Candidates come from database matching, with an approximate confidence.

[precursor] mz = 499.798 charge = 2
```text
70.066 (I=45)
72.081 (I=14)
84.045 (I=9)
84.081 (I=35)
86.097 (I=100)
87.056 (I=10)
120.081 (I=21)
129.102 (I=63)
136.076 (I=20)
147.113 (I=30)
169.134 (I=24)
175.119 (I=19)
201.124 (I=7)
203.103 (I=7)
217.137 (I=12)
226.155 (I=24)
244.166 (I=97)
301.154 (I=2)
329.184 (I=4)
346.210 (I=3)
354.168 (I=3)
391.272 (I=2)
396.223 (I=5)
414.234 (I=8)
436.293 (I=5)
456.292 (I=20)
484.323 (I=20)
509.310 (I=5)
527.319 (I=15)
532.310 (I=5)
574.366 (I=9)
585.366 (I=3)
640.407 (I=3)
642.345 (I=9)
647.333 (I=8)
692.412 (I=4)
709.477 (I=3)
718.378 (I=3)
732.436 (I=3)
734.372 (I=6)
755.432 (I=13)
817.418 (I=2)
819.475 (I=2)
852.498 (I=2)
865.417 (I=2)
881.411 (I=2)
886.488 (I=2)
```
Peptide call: LDGKLIDPK (confidence 95%)
Elemental formula: C45H79N11O14 | Matched intensity: 61% | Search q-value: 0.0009 | Protein match: Heterogeneous nuclear ribonucleoprotein D-like (Hnrnpdl, Q9Z130) | Protein positions: 94-102 | Neutral mass: 997.581 Da | Order not shown by the fragments: L1-K4
Matched peaks:
```text
70.066 (I=45) [imm(P)]
72.081 (I=14) [unknown]
84.045 (I=9) [unknown]
84.081 (I=35) [imm(K-NH3)]
86.097 (I=100) [imm(L/I)]
87.056 (I=10) [unknown]
120.081 (I=21) [unknown]
129.102 (I=63) [y1-H2O]
136.076 (I=20) [unknown]
147.113 (I=30) [y1]
169.134 (I=24) [unknown]
175.119 (I=19) [unknown]
201.124 (I=7) [a2]
203.103 (I=7) [unknown]
217.137 (I=12) [unknown]
226.155 (I=24) [unknown]
244.166 (I=97) [y2]
301.154 (I=2) [unknown]
329.184 (I=4) [unknown]
346.210 (I=3) [unknown]
354.168 (I=3) [unknown]
391.272 (I=2) [unknown]
396.223 (I=5) [b4-H2O]
414.234 (I=8) [b4]
436.293 (I=5) [unknown]
456.292 (I=20) [unknown]
484.323 (I=20) [unknown]
509.310 (I=5) [b5-H2O]
527.319 (I=15) [b5]
532.310 (I=5) [unknown]
574.366 (I=9) [unknown]
585.366 (I=3) [y5]
640.407 (I=3) [b6]
642.345 (I=9) [unknown]
647.333 (I=8) [unknown]
692.412 (I=4) [unknown]
709.477 (I=3) [unknown]
718.378 (I=3) [unknown]
732.436 (I=3) [unknown]
734.372 (I=6) [unknown]
755.432 (I=13) [b7]
817.418 (I=2) [unknown]
819.475 (I=2) [unknown]
852.498 (I=2) [b8]
865.417 (I=2) [unknown]
881.411 (I=2) [unknown]
886.488 (I=2) [unknown]
```
Likely co-fragmented peptide: KPPLLNNADSVQAK, 3+, precursor 498.95. Ions: b2 226.16, y3 346.21, b4 436.29, y5 532.31, y6 647.33, y7 718.38

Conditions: The sample material stems from Mus musculus. Sample details: material: nuclear extract; extract: GFP-trap immunoprecipitate. Proteolysis was carried out with trypsin. The instrument was Q Exactive HF-X, and the fragmentation method was HCD.